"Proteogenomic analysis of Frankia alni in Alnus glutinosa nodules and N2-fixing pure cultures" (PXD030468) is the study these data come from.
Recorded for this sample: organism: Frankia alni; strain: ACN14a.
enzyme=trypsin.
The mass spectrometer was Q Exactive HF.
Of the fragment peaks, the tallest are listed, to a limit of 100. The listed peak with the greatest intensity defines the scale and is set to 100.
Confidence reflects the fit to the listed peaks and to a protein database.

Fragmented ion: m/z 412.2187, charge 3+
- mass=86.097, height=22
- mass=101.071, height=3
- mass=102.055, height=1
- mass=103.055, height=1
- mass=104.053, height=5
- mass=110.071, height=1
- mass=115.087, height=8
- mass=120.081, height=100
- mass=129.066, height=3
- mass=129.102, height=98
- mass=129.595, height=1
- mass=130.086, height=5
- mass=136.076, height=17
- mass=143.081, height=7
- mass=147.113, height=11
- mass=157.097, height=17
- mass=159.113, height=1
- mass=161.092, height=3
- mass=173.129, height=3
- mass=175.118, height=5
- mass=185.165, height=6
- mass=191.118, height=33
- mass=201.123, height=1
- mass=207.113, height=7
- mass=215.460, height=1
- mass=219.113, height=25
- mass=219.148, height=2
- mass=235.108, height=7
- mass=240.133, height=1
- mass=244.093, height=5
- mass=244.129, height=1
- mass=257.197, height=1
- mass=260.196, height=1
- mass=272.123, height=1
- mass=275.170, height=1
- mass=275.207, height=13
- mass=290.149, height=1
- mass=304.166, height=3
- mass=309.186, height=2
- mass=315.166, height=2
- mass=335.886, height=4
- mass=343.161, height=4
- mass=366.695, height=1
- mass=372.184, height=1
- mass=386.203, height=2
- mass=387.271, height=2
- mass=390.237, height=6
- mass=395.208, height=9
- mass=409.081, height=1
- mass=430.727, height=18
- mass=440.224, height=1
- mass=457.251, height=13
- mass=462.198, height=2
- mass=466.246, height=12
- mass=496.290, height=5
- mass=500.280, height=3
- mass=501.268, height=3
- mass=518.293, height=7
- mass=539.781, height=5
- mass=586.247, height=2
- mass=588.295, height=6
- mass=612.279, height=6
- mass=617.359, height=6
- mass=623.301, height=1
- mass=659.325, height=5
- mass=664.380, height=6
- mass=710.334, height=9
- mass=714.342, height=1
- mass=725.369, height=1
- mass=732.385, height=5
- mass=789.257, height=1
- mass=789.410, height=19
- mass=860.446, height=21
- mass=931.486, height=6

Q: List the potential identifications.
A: GVFAAGDVQDKK 99%

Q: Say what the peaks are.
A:
120.081 → Imm-F
129.102 → a2
191.118 → int. FA-CO
219.113 → int. FA
860.446 → y8
789.410 → y7
430.727 → y8++
157.097 → b2
275.207 → y2
466.246 → y9++
147.113 → y1
395.208 → y7++
115.087 → int. AA-CO
143.081 → int. AA
518.293 → y4
617.359 → y5
390.237 → y3
931.486 → y9
130.086 → y1-NH3
244.093 → int. QD
539.781 → y10++
732.385 → y6
343.161 → int. DVQ
304.166 → b3
129.066 → int. AG
501.268 → y4-NH3
101.071 → Imm-Q
500.280 → y4-H2O
309.186 → y5++
386.203 → y7-H2O++
244.129 → int. DK
290.149 → int. FAA
272.123 → int. GDV
129.595 → y2-NH3++
257.197 → y2-H2O
366.695 → y6++

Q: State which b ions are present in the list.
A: b2 and b3.

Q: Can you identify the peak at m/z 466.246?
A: m/z: 466.246 | Ion: y9++ | Description: the last 9 residues (AAGDVQDKK), charge 2+